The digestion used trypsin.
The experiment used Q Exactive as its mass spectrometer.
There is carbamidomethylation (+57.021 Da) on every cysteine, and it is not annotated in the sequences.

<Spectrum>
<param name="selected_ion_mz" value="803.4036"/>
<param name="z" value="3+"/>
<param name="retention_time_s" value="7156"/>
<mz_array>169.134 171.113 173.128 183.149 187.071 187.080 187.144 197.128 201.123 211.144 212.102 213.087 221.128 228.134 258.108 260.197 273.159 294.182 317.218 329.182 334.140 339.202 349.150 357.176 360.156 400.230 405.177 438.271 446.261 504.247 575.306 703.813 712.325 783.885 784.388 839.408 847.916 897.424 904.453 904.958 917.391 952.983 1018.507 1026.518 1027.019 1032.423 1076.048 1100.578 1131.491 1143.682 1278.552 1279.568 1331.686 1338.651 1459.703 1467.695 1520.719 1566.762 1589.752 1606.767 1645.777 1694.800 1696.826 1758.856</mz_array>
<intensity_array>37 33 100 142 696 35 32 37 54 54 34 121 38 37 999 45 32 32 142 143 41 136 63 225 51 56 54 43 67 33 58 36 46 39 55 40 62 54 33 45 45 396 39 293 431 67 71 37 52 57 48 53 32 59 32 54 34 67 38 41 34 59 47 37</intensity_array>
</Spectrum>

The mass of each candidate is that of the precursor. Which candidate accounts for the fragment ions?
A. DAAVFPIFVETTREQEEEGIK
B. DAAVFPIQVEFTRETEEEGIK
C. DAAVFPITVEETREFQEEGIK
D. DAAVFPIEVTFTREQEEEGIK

DAAVFPIQVEFTRETEEEGIK, option B. Matches (b and y ions) = 14 for A, 17 for B, 14 for C and 14 for D.

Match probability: 99%
Assignments: y2 at 260.20; y3 at 317.22; y4 at 446.26; y5 at 575.31; y11 at 1338.65; y12 at 1467.70; y13 at 1566.76; y13++ at 783.89; y14++ at 847.92; y15++ at 904.45; y16++ at 952.98; y17++ at 1026.52; y18++ at 1076.05; b2 at 187.07; b3 at 258.11; b4 at 357.18; b5 at 504.25; y14-NH3++ at 839.41; a4 at 329.18; int AV at 171.11; int PI-CO at 183.15; int PI at 211.14; int QV at 228.13; int PIQ at 339.20; int PIQV at 438.27; y13++ 13C at 784.39; y15++ 13C at 904.96; y17++ 13C at 1027.02